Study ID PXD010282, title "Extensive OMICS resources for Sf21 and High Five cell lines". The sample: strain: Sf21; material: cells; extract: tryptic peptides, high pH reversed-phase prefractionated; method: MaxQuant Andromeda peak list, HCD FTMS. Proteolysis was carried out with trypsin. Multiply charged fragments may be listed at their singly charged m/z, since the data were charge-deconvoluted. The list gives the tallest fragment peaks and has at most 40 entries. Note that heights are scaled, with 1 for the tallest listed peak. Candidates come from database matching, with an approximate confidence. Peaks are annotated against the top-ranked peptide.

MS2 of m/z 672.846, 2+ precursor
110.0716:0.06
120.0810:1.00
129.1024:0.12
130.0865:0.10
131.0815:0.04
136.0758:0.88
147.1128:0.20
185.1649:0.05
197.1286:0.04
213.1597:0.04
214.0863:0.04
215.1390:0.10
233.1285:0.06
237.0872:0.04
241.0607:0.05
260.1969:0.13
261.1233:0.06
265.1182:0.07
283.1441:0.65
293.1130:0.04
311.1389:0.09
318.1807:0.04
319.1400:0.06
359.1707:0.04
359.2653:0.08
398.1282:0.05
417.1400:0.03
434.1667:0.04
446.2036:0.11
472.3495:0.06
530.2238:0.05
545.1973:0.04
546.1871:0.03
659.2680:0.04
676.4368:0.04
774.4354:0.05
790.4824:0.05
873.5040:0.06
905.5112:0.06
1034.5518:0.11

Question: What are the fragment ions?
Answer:
m/z 147.1128: y1 +K
m/z 260.1969: y2 +I
m/z 359.2653: y3 +V
m/z 472.3495: y4 +L
m/z 676.4368: y6 +GF
m/z 790.4824: y7 +N
m/z 905.5112: y8 +D
m/z 1034.5518: y9 +E
m/z 311.1389: b2 +FY
m/z 129.1024: y1-H2O
m/z 130.0865: y1-NH3
m/z 283.1441: a2
m/z 185.1649: LV-CO internal
m/z 213.1597: LV internal
m/z 265.1182: YE-CO internal
m/z 293.1130: YE internal
m/z 318.1807: GFL internal
m/z 319.1400: NGF internal
m/z 434.1667: DNGF internal
m/z 120.0810: imm(F)
m/z 136.0758: imm(Y)

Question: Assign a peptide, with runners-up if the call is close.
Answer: FYEDNGFLVIK, 99%